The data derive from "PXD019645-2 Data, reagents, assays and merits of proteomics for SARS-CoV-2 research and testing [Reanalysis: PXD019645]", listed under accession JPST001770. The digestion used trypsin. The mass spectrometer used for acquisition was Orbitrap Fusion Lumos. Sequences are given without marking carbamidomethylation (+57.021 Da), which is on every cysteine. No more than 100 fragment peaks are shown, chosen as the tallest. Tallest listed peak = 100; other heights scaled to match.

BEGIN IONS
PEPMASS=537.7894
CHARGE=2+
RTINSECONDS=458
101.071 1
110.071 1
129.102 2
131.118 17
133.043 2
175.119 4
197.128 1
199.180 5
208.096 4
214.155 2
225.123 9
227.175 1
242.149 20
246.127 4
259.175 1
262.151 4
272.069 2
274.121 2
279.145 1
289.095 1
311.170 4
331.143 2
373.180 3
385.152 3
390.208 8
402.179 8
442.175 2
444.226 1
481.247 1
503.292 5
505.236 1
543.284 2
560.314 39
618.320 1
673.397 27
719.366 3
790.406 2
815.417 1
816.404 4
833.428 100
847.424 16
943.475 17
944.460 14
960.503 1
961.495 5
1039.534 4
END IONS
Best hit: LQCLGLQSR
Certainty: 0.99
Also possible: none
Mods: only the fixed ones; Calculated monoisotopic mass: 1073.5652 Da; Precursor error: -0.9 ppm; Intensity explained: 81%; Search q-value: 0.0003; Observed mass: 1073.564 Da
Explained peaks: 175.119 [y1 +R]; 262.151 [y2 +S]; 390.208 [y3 +Q]; 503.292 [y4 +L]; 560.314 [y5 +G]; 673.397 [y6 +L]; 833.428 [y7 +C]; 961.495 [y8 +Q]; 481.247 [y8(2+)]; 242.149 [b2 +LQ]; 402.179 [b3 +C]; 373.180 [y3-NH3]; 543.284 [y5-NH3]; 815.417 [y7-H2O]; 816.404 [y7-NH3]; 943.475 [y8-H2O]; 944.460 [y8-NH3]; 225.123 [b2-NH3]; 385.152 [b3-NH3]; 214.155 [a2]; 246.127 [CL-CO internal]; 274.121 [CL internal]; 289.095 [QC internal]; 331.143 [CLG internal]; 444.226 [CLGL internal]; 101.071 [Imm-Q]; 133.043 [Imm-C(cam)]